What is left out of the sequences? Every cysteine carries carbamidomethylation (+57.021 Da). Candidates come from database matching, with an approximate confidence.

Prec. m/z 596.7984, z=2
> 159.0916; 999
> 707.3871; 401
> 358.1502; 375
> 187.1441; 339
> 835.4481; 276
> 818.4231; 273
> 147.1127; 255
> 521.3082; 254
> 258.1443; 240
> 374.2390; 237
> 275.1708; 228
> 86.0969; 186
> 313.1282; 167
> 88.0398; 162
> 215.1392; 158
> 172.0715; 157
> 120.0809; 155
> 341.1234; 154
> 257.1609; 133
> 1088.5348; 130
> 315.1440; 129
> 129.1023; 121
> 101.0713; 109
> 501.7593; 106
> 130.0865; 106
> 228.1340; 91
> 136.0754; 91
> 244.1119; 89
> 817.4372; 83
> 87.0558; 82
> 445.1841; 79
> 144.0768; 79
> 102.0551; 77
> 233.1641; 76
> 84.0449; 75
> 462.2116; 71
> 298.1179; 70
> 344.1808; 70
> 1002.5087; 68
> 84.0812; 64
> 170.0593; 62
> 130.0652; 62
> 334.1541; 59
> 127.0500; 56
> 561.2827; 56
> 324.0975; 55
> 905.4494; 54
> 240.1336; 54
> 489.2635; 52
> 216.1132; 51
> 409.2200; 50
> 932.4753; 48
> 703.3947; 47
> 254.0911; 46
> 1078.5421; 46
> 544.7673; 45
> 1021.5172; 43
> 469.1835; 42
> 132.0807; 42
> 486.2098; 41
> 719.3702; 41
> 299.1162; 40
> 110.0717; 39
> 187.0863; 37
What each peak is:
- W immonium, 159.0916
- y5, 707.3871
- b3, 358.1502
- y6, 835.4481
- y6-17, 818.4231
- y1, 147.1127
- y4, 521.3082
- y2-17, 258.1443
- y3, 374.2390
- y2, 275.1708
- b2, 172.0715
- F immonium, 120.0809
- b3-17, 341.1234
- y2-18, 257.1609
- internal WQ, 315.1440
- y1-18, 129.1023
- Q immonium, 101.0713
- y1-17, 130.0865
- internal VQ, 228.1340
- a1, 87.0558
- a2, 144.0768
- Q-17 immonium, 84.0449
- internal QWF, 462.2116
- K-17 immonium, 84.0812
- internal WF, 334.1541
- internal QWFV, 561.2827
- y8, 1078.5421
- y7, 1021.5172
- b4-17, 469.1835
- b4, 486.2098
Call: NGWQWFVQK
P(correct): 0.99
Could also be: none
PTMs: none
Precursor error: -0.2 ppm
Matched intensity: 65%
Bond coverage: 8 of 8
Protein: NADH dehydrogenase [ubiquinone] iron-sulfur protein 4, mitochondrial (PSYICH_LOCUS11124, A0A9P0D3W8)
Location: 147-155
Residues whose order the peaks leave open: none

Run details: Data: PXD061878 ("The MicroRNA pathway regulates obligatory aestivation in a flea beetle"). The sample under study is from Psylliodes chrysocephalus. Recorded for this sample: material: whole body, adult females (pool of 4). The proteins underwent trypsin digestion. MS instrument: Q Exactive | fragmentation: HCD.